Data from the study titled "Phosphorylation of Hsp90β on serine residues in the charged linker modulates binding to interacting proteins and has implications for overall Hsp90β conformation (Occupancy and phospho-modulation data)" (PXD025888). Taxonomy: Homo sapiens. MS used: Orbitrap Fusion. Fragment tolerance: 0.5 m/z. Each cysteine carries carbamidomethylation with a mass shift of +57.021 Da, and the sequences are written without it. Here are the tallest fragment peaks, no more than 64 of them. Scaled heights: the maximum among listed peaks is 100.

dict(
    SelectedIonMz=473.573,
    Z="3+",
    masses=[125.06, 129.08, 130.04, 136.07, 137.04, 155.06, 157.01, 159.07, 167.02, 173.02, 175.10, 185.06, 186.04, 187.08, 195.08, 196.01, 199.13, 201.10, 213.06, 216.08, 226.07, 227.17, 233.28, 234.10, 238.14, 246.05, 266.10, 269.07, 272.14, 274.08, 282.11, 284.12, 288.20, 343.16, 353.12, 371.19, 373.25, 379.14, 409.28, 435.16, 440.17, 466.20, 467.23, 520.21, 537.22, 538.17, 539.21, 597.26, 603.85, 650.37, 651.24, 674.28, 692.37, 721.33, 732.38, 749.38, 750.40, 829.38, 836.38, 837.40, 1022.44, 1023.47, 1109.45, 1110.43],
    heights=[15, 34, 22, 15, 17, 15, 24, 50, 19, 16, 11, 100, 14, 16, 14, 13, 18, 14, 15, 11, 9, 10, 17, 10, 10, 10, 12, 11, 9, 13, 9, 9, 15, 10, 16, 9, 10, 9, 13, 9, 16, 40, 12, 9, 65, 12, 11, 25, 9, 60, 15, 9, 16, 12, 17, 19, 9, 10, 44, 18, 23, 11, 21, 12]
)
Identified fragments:
| m/z | ion |
|---|---|
| 159.07 | W immonium |
| 167.02 | y(1)-H2O |
| 185.06 | y(1) |
| 213.06 | b(2) |
| 269.07 | y(5)²⁺ |
| 272.14 | y(2) |
| 282.11 | a(3) |
| 379.14 | b(4)-H2O |
| 409.28 | y(3) |
| 466.20 | y(4) |
| 467.23 | y(4) isotope |
| 520.21 | y(5)-NH3 |
| 537.22 | y(5) |
| 538.17 | y(5) isotope |
| 603.85 | y(11)²⁺ |
| 650.37 | y(6) |
| 651.24 | y(6) isotope |
| 732.38 | y(7)-NH3 |
| 749.38 | y(7) |
| 750.40 | y(7) isotope |
| 836.38 | y(8) |
| 837.40 | y(8) isotope |
| 1022.44 | y(9) |
| 1023.47 | y(9) isotope |
| 1109.45 | y(10) |
| 1110.43 | y(10) isotope |
Possible identities:
  DPPSWSVLAGHSR(+10.01) (99%)
Chemical formula: C56[13C]6H93N15[15N]4O19; Calculated mass: 1417.6978 Da; Explained intensity: 54%; Backbone bonds with an ion: 11 of 12; Protein: Talin-1 (TLN1, Q9Y490); Species: Homo sapiens